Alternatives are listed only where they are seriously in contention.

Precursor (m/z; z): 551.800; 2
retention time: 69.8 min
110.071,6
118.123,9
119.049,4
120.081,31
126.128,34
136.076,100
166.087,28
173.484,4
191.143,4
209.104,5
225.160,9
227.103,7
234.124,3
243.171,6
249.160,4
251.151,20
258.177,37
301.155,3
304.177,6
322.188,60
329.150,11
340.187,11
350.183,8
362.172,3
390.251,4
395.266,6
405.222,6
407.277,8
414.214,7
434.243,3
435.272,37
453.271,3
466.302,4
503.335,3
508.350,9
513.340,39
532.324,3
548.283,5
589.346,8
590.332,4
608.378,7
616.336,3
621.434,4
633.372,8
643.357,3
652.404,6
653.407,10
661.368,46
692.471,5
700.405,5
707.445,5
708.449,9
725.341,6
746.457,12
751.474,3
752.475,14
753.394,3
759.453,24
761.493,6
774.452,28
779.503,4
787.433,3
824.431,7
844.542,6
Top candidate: LHALPELYF
Probability: 99%
Also possible: nothing close
Mods: none
Share of listed intensity explained: 55%
Bond coverage: 7 of 8
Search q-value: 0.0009
Measured neutral mass: 1101.585 Da
Residues the ladder does not order: L1-H2
Peak assignments:
110.071,6 <imm H>
118.123,9 <none>
119.049,4 <none>
120.081,31 <imm F>
126.128,34 <none>
136.076,100 <imm Y>
166.087,28 <y1>
173.484,4 <none>
191.143,4 <none>
209.104,5 <internal-HA>
225.160,9 <none>
227.103,7 <internal-PE>
234.124,3 <none>
243.171,6 <none>
249.160,4 <none>
251.151,20 <b2>
258.177,37 <none>
301.155,3 <none>
304.177,6 <b3-H2O>
322.188,60 <b3>
329.150,11 <y2>
340.187,11 <internal-LPE>
350.183,8 <none>
362.172,3 <none>
390.251,4 <none>
395.266,6 <none>
405.222,6 <none>
407.277,8 <a4>
414.214,7 <none>
434.243,3 <none>
435.272,37 <b4>
453.271,3 <internal-LPEL>
466.302,4 <none>
503.335,3 <none>
508.350,9 <none>
513.340,39 <none>
532.324,3 <b5>
548.283,5 <none>
589.346,8 <none>
590.332,4 <none>
608.378,7 <none>
616.336,3 <none>
621.434,4 <none>
633.372,8 <a6>
643.357,3 <b6-H2O>
652.404,6 <none>
653.407,10 <none>
661.368,46 <b6>
692.471,5 <none>
700.405,5 <none>
707.445,5 <none>
708.449,9 <none>
725.341,6 <none>
746.457,12 <a7>
751.474,3 <none>
752.475,14 <none>
753.394,3 <none>
759.453,24 <none>
761.493,6 <none>
774.452,28 <b7>
779.503,4 <none>
787.433,3 <none>
824.431,7 <none>
844.542,6 <none>

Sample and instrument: Sample from Homo sapiens. Experimental condition: material: primary breast tumour tissue; clinical group: breast cancer; treatment: none (no chemotherapy before resection); extract: MHC class I-associated peptides. No protease was used to prepare these peptides. Which instrument? Orbitrap Fusion.